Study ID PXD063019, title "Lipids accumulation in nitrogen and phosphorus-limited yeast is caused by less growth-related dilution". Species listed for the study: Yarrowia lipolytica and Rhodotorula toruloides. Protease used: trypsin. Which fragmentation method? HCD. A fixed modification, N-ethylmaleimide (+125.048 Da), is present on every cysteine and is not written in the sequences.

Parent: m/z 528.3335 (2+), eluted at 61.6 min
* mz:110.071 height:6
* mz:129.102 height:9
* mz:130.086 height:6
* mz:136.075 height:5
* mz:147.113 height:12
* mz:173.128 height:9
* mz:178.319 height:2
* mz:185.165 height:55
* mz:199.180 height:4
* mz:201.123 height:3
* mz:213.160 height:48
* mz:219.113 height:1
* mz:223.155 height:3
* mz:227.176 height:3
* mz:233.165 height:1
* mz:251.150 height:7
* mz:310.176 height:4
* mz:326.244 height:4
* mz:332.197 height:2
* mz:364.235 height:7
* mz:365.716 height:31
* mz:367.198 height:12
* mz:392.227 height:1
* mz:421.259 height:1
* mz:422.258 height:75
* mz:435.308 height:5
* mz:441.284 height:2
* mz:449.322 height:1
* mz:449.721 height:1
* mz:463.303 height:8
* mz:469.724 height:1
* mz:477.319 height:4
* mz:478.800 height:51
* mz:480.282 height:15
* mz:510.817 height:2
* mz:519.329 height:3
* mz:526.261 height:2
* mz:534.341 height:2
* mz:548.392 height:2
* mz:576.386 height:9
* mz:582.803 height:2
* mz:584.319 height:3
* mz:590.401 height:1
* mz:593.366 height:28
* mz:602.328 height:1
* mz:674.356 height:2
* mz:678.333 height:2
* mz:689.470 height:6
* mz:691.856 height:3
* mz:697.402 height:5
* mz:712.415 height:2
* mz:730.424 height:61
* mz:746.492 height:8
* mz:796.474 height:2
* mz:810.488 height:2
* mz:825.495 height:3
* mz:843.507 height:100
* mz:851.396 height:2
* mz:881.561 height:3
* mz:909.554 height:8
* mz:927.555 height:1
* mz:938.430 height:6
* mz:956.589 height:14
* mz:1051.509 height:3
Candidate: VLLHLLGYK
Est. probability: 0.99
Modifications: none | Precursor error: -1.4 ppm | Explained intensity: 90% | Backbone bonds with an ion: 8 of 8 | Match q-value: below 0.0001 | Measured neutral mass: 1054.652 Da | Cleavage: one end was not made by the enzyme
Assigned peaks: y7 = 843.507 | y7^2+ = 422.258 | y6 = 730.424 | a2 = 185.165 | y8^2+ = 478.800 | b2 = 213.160 | y6^2+ = 365.716 | y5 = 593.366 | y4 = 480.282 | y8 = 956.589 | y1 = 147.113 | y3 = 367.198 | b5 = 576.386 | y1-H2O = 129.102 | b8 = 909.554 | b7 = 746.492 | b4 = 463.303 | int LH = 251.150 | int LLH = 364.235 | y1-NH3 = 130.086 | b6 = 689.470 | immonium H = 110.071 | immonium Y = 136.075 | a4 = 435.308 | b3 = 326.244 | int LL-CO = 199.180 | int LLHL = 477.319 | y2 = 310.176 | p-H2O^2+ = 519.329 | a8 = 881.561 | int LL = 227.176 | int LH-CO = 223.155 | a5 = 548.392 | int HLLG = 421.259